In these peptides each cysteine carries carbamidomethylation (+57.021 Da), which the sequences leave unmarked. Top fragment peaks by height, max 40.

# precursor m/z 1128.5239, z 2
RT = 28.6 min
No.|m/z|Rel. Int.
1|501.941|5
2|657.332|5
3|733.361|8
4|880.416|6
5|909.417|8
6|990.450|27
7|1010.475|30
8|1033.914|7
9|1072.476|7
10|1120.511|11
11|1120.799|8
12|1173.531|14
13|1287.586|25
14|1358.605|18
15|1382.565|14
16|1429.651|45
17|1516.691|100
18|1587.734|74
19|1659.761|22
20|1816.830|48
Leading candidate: IYYGTAASAANYGGYGGNSDRK (99%)
Modifications: none; Molecular formula: C98H142N28O34; Precursor error: +4.0 ppm; Observed mass: 2255.033 Da; Residues whose order the peaks leave open: I1-Y2, T5-A6, G13-Y15, G16-K22
Annotated peaks: 733.361 = y7, 880.416 = y18^2, 990.450 = y20^2, 1010.475 = y10, 1173.531 = y11, 1287.586 = y12, 1358.605 = y13, 1429.651 = y14, 1516.691 = y15, 1587.734 = y16, 1816.830 = y19

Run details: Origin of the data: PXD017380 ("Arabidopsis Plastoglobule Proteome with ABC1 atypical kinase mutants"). Sample species: Arabidopsis thaliana. Experimental condition: strain: Col-0; time: 2.5 weeks growth; medium: soil, 16 hour photoperiod. Proteolytic enzyme: trypsin. Instrument for these spectra: Q Exactive.